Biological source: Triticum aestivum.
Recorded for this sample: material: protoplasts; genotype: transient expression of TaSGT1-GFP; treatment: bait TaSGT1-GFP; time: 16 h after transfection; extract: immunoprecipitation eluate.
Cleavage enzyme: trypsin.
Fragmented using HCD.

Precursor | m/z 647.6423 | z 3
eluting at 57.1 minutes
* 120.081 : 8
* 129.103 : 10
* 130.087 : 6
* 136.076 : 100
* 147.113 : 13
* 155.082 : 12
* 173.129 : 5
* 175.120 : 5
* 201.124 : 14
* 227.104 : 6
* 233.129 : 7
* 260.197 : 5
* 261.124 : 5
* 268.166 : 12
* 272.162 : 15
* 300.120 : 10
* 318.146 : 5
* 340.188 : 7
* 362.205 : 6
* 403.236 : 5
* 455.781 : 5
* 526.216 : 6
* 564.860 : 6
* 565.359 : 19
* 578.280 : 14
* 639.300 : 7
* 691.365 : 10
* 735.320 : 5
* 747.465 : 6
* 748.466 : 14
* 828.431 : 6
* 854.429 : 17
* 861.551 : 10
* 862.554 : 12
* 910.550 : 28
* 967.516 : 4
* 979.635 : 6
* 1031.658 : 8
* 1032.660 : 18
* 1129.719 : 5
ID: DGYPSDPELIYLTDGASK - high, 90%
Modifications: none
Elemental formula: C86H129N19O32
Monoisotopic mass: 1939.9051 Da
Precursor error: -0.0 ppm
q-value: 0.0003
Observed mass: 1939.905 Da
Residues the ladder does not order: D1-L9, T13-D14, G15-S17
Ions assigned: y1 +K = 147.113 | y4 +GAS = 362.205 | y6 +TD = 578.280 | y7 +L = 691.365 | y8 +Y = 854.429 | y9 +I = 967.516 | y1-H2O = 129.103 | y1-NH3 = 130.087 | internal PSD = 300.120 | internal GYP = 318.146 | internal PEL = 340.188 | internal PSDPE = 526.216 | internal PSDPEL = 639.300 | Imm-Y = 136.076